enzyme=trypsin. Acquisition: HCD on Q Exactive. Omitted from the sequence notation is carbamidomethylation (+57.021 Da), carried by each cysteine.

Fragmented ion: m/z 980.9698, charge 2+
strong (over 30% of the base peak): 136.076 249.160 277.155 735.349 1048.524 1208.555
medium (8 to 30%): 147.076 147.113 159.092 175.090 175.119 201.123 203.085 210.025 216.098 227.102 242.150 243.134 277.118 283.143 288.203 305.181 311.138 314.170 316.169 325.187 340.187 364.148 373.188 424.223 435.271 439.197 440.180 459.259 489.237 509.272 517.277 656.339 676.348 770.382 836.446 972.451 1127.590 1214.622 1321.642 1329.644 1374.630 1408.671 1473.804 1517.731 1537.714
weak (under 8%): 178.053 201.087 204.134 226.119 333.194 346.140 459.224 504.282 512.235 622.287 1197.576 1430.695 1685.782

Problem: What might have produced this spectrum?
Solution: LYFESLCPDCQLFIR
Estimated confidence: almost certain, 99%

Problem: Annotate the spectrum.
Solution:
ion	m/z
y8	1048.524
y9	1208.555
immonium Y	136.076
b2	277.155
a2	249.160
int(QL)	242.150
y6	836.446
y11	1408.671
y1	175.119
int(FE)	277.118
y10	1321.642
y3	435.271
y2	288.203
y12	1537.714
int(FES)	364.148
int(YF-CO)	283.143
int(YFE)	440.180
b3	424.223
int(YF)	311.138
int(SL)	201.123
precursor-NH3^2+	972.451
int(FES-H2O)	346.140
b5-H2O	622.287

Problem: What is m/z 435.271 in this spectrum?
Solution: The peak at m/z 435.271 comes from y3, that is, the last 3 residues (FIR), charge 1+.